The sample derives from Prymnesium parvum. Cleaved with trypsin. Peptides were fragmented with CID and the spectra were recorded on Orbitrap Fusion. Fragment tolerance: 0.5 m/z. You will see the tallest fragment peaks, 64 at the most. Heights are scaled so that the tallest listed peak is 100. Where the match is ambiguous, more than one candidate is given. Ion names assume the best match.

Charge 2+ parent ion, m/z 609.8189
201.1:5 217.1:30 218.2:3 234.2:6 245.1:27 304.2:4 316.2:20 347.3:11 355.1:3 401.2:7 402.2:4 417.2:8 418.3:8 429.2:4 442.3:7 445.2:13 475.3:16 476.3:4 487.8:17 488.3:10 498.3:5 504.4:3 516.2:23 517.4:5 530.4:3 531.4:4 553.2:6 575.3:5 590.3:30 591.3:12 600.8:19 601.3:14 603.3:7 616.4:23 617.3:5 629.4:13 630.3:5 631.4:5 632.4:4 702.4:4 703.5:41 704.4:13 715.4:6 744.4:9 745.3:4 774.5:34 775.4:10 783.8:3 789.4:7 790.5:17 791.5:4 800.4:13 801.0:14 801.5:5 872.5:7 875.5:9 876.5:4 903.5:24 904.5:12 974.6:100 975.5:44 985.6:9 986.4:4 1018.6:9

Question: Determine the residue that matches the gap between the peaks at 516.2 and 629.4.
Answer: The gap equals 113.2 and corresponds to leucine or isoleucine (L/I), which has a residue mass of 113.1.

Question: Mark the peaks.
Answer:
m/z 974.6: y10
m/z 975.5: y10 isotope
m/z 703.5: y7
m/z 774.5: y8
m/z 217.1: a2
m/z 590.3: y6
m/z 245.1: b2
m/z 903.5: y9
m/z 516.2: b5
m/z 316.2: b3
m/z 600.8: parent-18^2+
m/z 487.8: y10^2+
m/z 475.3: y5
m/z 629.4: b6
m/z 445.2: b4
m/z 704.4: y7 isotope
m/z 591.3: y6 isotope
m/z 904.5: y9 isotope
m/z 347.3: y3
m/z 488.3: a5
m/z 775.4: y8 isotope
m/z 744.4: b7
m/z 985.6: b10
m/z 417.2: a4
m/z 872.5: b9
m/z 234.2: y2
m/z 498.3: b5-18
m/z 630.3: b6 isotope
m/z 517.4: b5 isotope
m/z 476.3: y5 isotope
m/z 986.4: b10 isotope
m/z 745.3: b7 isotope

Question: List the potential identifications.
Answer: {"LMAEAIDGALSK": "confident, 99%"}

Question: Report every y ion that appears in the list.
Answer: y2, y3, y5, y6, y7, y8, y9 and y10.